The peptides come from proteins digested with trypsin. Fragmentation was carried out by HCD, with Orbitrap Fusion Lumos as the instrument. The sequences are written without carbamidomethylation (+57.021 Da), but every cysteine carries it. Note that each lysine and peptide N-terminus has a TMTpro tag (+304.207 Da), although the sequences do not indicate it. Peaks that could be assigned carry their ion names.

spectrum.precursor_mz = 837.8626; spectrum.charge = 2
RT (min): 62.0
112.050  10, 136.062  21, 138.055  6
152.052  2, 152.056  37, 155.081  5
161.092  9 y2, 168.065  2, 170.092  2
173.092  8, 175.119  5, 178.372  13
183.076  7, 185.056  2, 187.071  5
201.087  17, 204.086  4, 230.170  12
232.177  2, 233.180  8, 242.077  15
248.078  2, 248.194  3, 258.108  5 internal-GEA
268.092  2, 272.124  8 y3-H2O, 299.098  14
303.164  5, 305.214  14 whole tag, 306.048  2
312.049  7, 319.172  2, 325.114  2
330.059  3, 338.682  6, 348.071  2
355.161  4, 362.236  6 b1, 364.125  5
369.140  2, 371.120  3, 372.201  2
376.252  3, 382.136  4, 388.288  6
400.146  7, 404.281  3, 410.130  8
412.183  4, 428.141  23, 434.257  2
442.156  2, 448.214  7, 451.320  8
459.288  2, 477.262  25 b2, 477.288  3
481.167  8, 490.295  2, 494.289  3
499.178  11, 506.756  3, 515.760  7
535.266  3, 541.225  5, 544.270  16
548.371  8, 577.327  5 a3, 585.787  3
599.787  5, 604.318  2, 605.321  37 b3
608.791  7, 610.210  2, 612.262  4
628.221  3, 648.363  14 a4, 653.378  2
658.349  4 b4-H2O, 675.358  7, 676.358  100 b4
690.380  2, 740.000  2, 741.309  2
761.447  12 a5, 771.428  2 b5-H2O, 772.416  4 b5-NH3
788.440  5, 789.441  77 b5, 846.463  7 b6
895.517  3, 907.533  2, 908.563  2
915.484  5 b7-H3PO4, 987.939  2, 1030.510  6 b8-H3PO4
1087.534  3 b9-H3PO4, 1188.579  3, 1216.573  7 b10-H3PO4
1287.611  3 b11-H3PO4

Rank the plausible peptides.
1) GDQALGS(+79.97)DGEAEAA (99%)

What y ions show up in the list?
y2.

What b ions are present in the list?
b1, b2, b3, b4, b5 and b6.

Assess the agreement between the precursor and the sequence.
0.0 ppm, based on a calculated m/z of 837.8626.